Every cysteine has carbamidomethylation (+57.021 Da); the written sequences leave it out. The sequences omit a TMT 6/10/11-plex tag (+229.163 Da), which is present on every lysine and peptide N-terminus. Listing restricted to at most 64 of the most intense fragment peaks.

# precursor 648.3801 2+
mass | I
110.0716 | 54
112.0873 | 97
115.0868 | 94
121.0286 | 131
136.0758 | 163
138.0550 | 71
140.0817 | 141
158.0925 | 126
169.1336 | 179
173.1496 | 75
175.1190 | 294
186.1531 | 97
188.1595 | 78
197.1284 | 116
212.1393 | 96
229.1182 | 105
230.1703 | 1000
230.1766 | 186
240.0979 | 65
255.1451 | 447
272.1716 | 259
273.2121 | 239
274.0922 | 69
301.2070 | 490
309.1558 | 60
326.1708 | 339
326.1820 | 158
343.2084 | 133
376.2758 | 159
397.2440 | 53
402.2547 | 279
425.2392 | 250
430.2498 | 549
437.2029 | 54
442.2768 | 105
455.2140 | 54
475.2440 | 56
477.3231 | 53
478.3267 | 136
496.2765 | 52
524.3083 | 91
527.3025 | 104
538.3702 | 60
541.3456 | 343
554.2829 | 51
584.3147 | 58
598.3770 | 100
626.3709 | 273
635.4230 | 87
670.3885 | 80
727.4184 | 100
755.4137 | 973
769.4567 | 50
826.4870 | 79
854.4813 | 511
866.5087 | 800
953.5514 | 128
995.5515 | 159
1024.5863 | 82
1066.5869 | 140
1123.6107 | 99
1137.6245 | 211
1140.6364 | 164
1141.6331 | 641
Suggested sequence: AEPVEVVAPR, 99%
Elemental formula: C55[13C]4H99N14[15N]O17
Theoretical neutral mass: 1294.7448 Da
Backbone bonds with an ion: 9 of 9
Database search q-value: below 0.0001
Protein match: Poly [ADP-ribose] polymerase 1 (PARP1, P09874)
Position in protein: 487-496
Precursor neutral mass: 1294.746 Da
Annotation: {"y1": 175.1190, "y2": 272.1716, "y3": 343.2084, "y4": 442.2768, "y5": 541.3456, "y6": 670.3885, "y7": 769.4567, "y8": 866.5087, "y9": 995.5515, "b1": 301.2070, "b2": 430.2498, "b3": 527.3025, "b4": 626.3709, "b5": 755.4137, "b6": 854.4813, "b7": 953.5514, "b8": 1024.5863, "y1-NH3": 158.0925, "y2-NH3": 255.1451, "y3-NH3": 326.1820, "a1": 273.2121, "a2": 402.2547, "a4": 598.3770, "a5": 727.4184, "a6": 826.4870, "int PV-CO": 169.1336, "int PV": 197.1284, "int VE": 229.1182, "int EPV": 326.1708, "int PVEV": 425.2392, "int EPVE": 455.2140, "int PVEVV": 524.3083, "immonium R-NH3": 112.0873, "tag ion": 230.1703}

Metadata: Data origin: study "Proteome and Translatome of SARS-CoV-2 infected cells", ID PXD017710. The sample was prepared from Homo sapiens. Sample details: run type: fraction series; material: cells; fraction: 2. Proteolytic enzyme: trypsin. Measured on Q Exactive HF (HCD).